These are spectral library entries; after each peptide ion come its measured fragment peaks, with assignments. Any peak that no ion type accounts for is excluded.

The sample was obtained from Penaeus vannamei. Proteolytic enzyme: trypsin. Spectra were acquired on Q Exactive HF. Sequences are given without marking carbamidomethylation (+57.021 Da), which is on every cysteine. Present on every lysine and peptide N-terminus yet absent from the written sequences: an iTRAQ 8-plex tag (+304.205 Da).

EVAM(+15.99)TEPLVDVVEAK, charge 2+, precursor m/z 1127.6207
425.239	21	int PLVD
434.254	100	b1
451.315	73	y1
505.325	28	a2
522.354	47	y2
533.323	59	b2
604.362	50	b3
633.381	10	y3-H2O
651.401	20	y3
687.402	15	b4-CH4SO
750.467	16	y4
751.396	12	b4
849.538	17	y5
917.491	31	b6-CH4SO
964.565	14	y6
981.486	39	b6
1095.630	22	prec-CH4SO++
1096.132	46	prec-CH4SO++ 13C
1273.767	25	y9
Certainty: very high, 99%

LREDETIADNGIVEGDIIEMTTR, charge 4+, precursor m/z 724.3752
102.055	7	immonium E
175.119	18	y1
201.123	8	int VE-CO
229.118	13	int VE
276.166	5	y2
358.134	4	int ADNG
377.213	7	y3
401.166	5	int VEGD
409.736	5	b4++
418.294	10	b1
508.252	16	y4
524.779	10	b6++
581.325	14	b7++
616.843	13	b8++
637.300	21	y5
674.356	39	b9++
731.378	23	b10++
750.380	29	y6
759.888	100	b11++
816.430	15	b12++
818.468	6	b4
863.466	11	y7
978.493	7	y8
1016.516	6	b16++
1035.515	21	y9
1164.558	15	y10
1263.629	12	y11
Certainty: very high, 99%

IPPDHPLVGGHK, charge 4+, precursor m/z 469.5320
110.072	100	immonium H
157.097	3	int VG
183.149	20	int PL-CO
211.144	18	int PL
235.119	4	int HP
253.094	5	int DH
294.691	16	y2++
305.210	30	intact tag
310.139	14	int PPD
310.211	4	int PLV
350.146	9	int PDH
351.713	14	y4++
390.299	11	a1
401.247	19	y5++
418.295	96	b1
432.746	8	b5++
447.198	15	int PPDH
451.316	54	y1
454.259	6	y10+++
457.791	8	y6++
486.612	9	y11+++
506.316	28	y7++
574.845	4	y8++
588.375	6	y2
645.398	5	y3
680.886	7	y10++
702.419	19	y4
727.428	8	b4
729.413	5	y11++
801.488	10	y5
1011.627	8	y7
Certainty: very high, 99%

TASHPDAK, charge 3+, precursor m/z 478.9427
110.072	100	immonium H
305.209	18	intact tag
367.719	44	y4++
406.258	14	b1
451.316	30	y1
457.236	14	b6++
477.295	22	b2
522.353	41	y2
536.337	11	a3
546.316	31	b3-H2O
564.328	53	b3
637.373	68	y3
673.388	17	a4
701.386	18	b4
734.433	30	y4
Certainty: very high, 99%

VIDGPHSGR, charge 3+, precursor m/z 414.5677
110.071	100	immonium H
160.088	50	y3++
175.119	57	y1
228.620	30	y4++
277.144	15	y5++
305.209	58	intact tag
305.656	42	y6++
319.172	45	y3
404.278	80	b1
456.230	41	y4
610.303	36	y6
632.388	18	b3
725.334	17	y7
Certainty: very high, 99%